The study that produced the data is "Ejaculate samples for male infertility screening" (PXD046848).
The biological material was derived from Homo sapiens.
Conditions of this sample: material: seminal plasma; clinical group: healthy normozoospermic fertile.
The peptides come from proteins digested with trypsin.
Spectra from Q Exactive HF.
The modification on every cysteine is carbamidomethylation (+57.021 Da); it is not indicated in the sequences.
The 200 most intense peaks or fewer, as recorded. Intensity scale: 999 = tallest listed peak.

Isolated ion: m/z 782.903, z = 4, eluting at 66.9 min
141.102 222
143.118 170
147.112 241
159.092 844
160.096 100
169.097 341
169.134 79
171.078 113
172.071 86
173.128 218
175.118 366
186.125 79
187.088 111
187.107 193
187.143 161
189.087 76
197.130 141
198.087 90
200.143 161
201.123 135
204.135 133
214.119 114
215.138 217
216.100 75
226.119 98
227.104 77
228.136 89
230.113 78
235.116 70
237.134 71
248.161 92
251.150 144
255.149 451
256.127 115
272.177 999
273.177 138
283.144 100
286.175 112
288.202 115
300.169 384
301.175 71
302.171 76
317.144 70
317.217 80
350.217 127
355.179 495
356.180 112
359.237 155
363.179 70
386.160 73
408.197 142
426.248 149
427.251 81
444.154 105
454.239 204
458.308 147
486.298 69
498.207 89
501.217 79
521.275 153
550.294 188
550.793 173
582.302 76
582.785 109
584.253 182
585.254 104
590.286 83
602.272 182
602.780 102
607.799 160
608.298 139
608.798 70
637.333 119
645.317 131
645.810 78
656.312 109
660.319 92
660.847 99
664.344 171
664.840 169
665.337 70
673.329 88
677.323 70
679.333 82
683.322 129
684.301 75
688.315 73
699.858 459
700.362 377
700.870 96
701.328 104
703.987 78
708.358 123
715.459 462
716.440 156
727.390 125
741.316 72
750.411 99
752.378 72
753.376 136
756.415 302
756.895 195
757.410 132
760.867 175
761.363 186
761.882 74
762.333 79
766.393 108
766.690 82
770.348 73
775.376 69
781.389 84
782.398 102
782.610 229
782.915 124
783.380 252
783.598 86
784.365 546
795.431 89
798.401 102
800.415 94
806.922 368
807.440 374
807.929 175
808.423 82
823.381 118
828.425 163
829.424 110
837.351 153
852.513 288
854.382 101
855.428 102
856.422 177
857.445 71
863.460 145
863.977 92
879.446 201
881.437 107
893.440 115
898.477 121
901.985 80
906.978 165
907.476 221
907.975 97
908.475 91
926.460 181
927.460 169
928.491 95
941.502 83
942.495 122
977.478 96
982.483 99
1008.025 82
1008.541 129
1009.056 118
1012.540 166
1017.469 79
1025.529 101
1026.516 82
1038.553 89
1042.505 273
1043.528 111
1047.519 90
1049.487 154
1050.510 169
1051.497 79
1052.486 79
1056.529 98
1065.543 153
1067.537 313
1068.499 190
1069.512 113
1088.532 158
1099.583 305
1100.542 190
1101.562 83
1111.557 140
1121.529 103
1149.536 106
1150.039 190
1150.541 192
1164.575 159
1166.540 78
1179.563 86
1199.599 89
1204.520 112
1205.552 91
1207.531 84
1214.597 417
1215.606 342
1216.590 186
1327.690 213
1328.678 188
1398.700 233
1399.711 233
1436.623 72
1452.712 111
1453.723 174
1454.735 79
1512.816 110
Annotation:
y1 +R	175.118
y2 +L	288.202
y3 +A	359.237
y4 +V	458.308
y7 +GTV	715.459
y8 +H	852.513
y9 +C	1012.540
y10 +S	1099.583
y10(2+)	550.294
y11 +D	1214.597
y11(2+)	607.799
y12 +I	1327.690
y12(2+)	664.344
y13 +A	1398.700
y13(2+)	699.858
y14(2+) +L	756.415
y15(2+) +T	806.922
y16(2+) +L	863.460
y17(2+) +S	906.978
b2 +WL	300.169
y15-NH3(2+)	798.401
y17-NH3(2+)	898.477
y20-NH3(2+)	1056.529
b9-H2O	982.483
a2	272.177
prec(3+)	1043.528
int. PAS	256.127
int. TLA	286.175
int. SLT	302.171
int. STQ	317.144
imm(W)	159.092
imm(W) M+1	160.096
b2 M+1	301.175
y10(2+) M+1	550.793
y11(2+) M+1	608.298
y11(2+) M+2	608.798
y12(2+) M+1	664.840
y12(2+) M+2	665.337
y13(2+) M+1	700.362
y13(2+) M+2	700.870
y17(2+) M+1	907.476
y17(2+) M+2	907.975
y17(2+) M+3	908.475
y11 M+1	1215.606
y13 M+1	1399.711
Hits:
#1 WLPASMNTVSTQSLTLAIDSCHGTVVALR, probability 0.99
Modified residues: only the fixed ones
Calculated monoisotopic mass: 3127.5794 Da
Cleavages seen: 16 of 28
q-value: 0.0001
Source protein: Sialate O-acetylesterase (SIAE, Q9HAT2)
Species: Homo sapiens
Residues whose order the peaks leave open: W1-L2, P3-Q12, G23-V25